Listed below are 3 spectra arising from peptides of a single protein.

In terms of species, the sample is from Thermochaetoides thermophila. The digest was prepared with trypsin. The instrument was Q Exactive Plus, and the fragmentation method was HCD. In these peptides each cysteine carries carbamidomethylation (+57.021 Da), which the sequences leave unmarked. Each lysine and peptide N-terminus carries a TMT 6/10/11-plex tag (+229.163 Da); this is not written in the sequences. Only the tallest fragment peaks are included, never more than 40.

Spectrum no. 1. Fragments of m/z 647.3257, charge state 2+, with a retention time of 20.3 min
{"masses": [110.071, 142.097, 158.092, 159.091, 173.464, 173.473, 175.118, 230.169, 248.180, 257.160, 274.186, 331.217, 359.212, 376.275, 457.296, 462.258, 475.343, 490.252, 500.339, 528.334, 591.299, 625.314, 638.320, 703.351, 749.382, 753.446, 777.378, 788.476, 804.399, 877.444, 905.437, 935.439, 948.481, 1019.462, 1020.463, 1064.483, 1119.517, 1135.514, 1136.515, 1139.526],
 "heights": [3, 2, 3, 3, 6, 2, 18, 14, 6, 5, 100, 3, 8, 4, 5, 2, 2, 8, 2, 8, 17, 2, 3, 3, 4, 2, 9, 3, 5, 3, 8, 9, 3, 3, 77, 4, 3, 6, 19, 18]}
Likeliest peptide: EMTWQDVR (confidence 99%)
Peak assignments:
m/z 175.118: y1 +R
m/z 274.186: y2 +V
m/z 703.351: y5 +WQD
m/z 804.399: y6 +T
m/z 935.439: y7 +M
m/z 359.212: b1 +E
m/z 490.252: b2 +M
m/z 591.299: b3 +T
m/z 777.378: b4 +W
m/z 905.437: b5 +Q
m/z 1020.463: b6 +D
m/z 158.092: y1-NH3
m/z 257.160: y2-NH3
m/z 331.217: a1
m/z 462.258: a2
m/z 749.382: a4
m/z 877.444: a5
m/z 638.320: precursor-H2O++
m/z 159.091: immonium W
m/z 230.169: intact tag

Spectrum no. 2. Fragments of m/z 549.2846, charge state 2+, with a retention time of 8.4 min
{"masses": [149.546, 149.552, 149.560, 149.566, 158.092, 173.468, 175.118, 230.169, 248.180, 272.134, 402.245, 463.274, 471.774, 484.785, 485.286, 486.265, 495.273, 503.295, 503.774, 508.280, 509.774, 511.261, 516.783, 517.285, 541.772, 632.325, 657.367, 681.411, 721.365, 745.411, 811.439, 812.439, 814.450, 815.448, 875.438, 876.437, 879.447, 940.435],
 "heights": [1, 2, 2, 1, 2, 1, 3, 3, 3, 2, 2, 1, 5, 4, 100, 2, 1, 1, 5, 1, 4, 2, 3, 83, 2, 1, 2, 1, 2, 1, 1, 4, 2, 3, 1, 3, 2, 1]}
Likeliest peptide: M[Oxidation]AM[Oxidation]TLGGR (confidence 99%)
Peak assignments:
m/z 175.118: y1 +R
m/z 402.245: y4 +LGG
m/z 503.295: y5 +T
m/z 721.365: y7 +AM[Oxidation]
m/z 158.092: y1-NH3
m/z 272.134: y3-NH3
m/z 485.286: y5-H2O
m/z 486.265: y5-NH3
m/z 632.325: y6-H2O
m/z 657.367: y7-CH4SO
m/z 745.411: b5-CH4SO
m/z 517.285: precursor-CH4SO++
m/z 230.169: intact tag

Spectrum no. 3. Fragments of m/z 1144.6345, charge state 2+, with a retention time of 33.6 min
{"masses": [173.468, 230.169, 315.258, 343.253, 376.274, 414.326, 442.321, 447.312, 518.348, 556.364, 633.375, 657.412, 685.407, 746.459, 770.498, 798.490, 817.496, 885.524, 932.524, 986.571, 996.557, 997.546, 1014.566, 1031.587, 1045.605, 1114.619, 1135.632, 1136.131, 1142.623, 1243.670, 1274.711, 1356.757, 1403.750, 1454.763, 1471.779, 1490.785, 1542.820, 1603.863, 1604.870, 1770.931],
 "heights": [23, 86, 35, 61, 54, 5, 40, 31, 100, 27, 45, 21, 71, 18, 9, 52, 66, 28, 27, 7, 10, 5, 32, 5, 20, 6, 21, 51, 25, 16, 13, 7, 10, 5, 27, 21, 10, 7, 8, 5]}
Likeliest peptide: IVNELSEQTLDAIDAAK (confidence 99%)
Peak assignments:
m/z 376.274: y1 +K
m/z 447.312: y2 +A
m/z 518.348: y3 +A
m/z 633.375: y4 +D
m/z 746.459: y5 +I
m/z 817.496: y6 +A
m/z 932.524: y7 +D
m/z 1045.605: y8 +L
m/z 1274.711: y10 +QT
m/z 1403.750: y11 +E
m/z 1490.785: y12 +S
m/z 1603.863: y13 +L
m/z 343.253: b1 +I
m/z 442.321: b2 +V
m/z 556.364: b3 +N
m/z 685.407: b4 +E
m/z 798.490: b5 +L
m/z 885.524: b6 +S
m/z 1014.566: b7 +E
m/z 1142.623: b8 +Q
m/z 1243.670: b9 +T
m/z 1356.757: b10 +L
m/z 1471.779: b11 +D
m/z 1542.820: b12 +A
m/z 1770.931: b14 +ID
m/z 996.557: b7-H2O
m/z 997.546: b7-NH3
m/z 1454.763: b11-NH3
m/z 315.258: a1
m/z 414.326: a2
m/z 657.412: a4
m/z 770.498: a5
m/z 986.571: a7
m/z 1135.632: precursor-H2O++
m/z 1136.131: precursor-NH3++
m/z 230.169: intact tag
m/z 1604.870: y13 isotope

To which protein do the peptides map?
Mitochondrial respiratory chain complexes assembly protein rca1-like protein (CTHT_0029080, G0S820, Chaetomium thermophilum).

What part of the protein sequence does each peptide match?
IVNELSEQTLDAIDAAK (146-162), EMTWQDVR (315-322), MAMTLGGR (777-784).

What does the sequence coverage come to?
Coverage by residue: 33 of 953 (3%).